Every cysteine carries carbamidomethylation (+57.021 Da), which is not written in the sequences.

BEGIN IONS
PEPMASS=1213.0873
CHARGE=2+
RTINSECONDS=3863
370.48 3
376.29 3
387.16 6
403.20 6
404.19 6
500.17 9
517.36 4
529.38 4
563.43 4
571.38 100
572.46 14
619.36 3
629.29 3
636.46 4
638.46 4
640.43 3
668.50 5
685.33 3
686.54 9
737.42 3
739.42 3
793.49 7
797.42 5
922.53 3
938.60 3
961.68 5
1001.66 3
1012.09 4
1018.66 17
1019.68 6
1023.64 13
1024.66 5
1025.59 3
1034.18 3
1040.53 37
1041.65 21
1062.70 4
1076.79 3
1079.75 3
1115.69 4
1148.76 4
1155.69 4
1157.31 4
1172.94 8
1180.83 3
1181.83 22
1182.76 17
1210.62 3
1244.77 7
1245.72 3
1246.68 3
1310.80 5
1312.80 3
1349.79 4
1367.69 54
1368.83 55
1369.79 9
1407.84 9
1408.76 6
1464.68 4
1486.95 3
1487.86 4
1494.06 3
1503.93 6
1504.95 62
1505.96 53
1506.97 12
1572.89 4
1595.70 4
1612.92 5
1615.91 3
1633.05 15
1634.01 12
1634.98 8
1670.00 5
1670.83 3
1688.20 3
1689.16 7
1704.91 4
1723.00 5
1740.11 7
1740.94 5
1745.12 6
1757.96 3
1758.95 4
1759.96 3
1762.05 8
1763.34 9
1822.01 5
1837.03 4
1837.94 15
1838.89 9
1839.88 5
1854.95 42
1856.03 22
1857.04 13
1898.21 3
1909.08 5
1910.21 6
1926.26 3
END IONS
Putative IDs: {"NCELFEKHGEYGFQN[Deamidated]ALIVR": 0.95}
PTMs: deamidation on N15
Formula: C108H161N29O33S
Mass error: +2.8 ppm
Explained intensity: 69%
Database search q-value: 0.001
Neutral mass: 2424.160 Da
Assigned peaks: a3 (376.29), b4-NH3 or y4 (500.17), b4 (517.36), y5 (571.38), y5 13C (572.46), a5 (636.46), y6-H2O (668.50), y6 (686.54), b6 (793.49), y8 (961.68), y9-NH3 (1001.66), y9 (1018.66), y9 13C (1019.68), b8-H2O (1040.53), b9 (1115.69), y10 (1181.83), y10 13C (1182.76), b10 (1244.77), b10 13C (1245.72), y11 (1310.80), y12-H2O (1349.79), y12 (1367.69), y12 13C (1368.83), b11 (1407.84), b11 13C (1408.76), b12 (1464.68), y13-H2O (1486.95), y13-NH3 (1487.86), y13 (1504.95), y13 13C (1505.96), y14-NH3 (1615.91), y14 (1633.05), y14 13C (1634.01), b14-NH3 (1723.00), y15 (1762.05), b15-H2O (1837.03), b15-NH3 (1837.94), b15-NH3 13C (1838.89), b15 (1854.95), b15 13C (1856.03)

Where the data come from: The biological source of the sample is Ovis aries. The study examines how chronic oral bisphenol S exposure (0 or 50 µg/kg/day) affects the granulosa cell proteome of ewes on restricted or well-fed diets, in a 2x2 design with 4 pooled biological replicates per group. Experimental condition: strain: Ile-de-France; material: granulosa cells from preovulatory follicles; fraction: gel band 2. The peptides result from digestion with trypsin. Spectrometer: LTQ Orbitrap Velos. Fragment masses are of low resolution, good to about 0.5 m/z.